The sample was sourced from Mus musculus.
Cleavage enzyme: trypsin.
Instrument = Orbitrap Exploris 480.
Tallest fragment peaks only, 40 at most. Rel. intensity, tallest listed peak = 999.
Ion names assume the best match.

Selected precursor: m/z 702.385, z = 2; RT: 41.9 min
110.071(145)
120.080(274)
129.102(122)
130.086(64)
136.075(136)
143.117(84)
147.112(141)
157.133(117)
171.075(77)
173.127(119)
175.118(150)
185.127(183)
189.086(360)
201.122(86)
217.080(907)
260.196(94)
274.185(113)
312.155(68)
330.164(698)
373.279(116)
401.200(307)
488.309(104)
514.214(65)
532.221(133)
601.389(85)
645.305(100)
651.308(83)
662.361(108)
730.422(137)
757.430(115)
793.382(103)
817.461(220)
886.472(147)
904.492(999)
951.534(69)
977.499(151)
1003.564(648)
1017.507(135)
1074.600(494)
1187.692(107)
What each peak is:
  147.11 y1 +K
  260.20 y2 +L
  373.28 y3 +L
  488.31 y4 +D
  601.39 y5 +L
  817.46 y7 +SE
  904.49 y8 +S
  1003.56 y9 +V
  1074.60 y10 +A
  1187.69 y11 +L
  217.08 b2 +SE
  330.16 b3 +L
  401.20 b4 +A
  129.10 y1-H2O
  130.09 y1-NH3
  312.16 b3-H2O
  189.09 a2
  157.13 internal LA-CO
  185.13 internal LA
Peptide candidates:
- SELAVSSELDLLK | very strong
Molecular formula: C61H106N14O23; Theoretical neutral mass: 1402.7555 Da; Share of listed intensity explained: 70%; Bonds covered: 10 of 12; Source protein: Galectin-3-binding protein (Lgals3bp, Q07797); Residues whose order the peaks leave open: S1-E2, S7-E8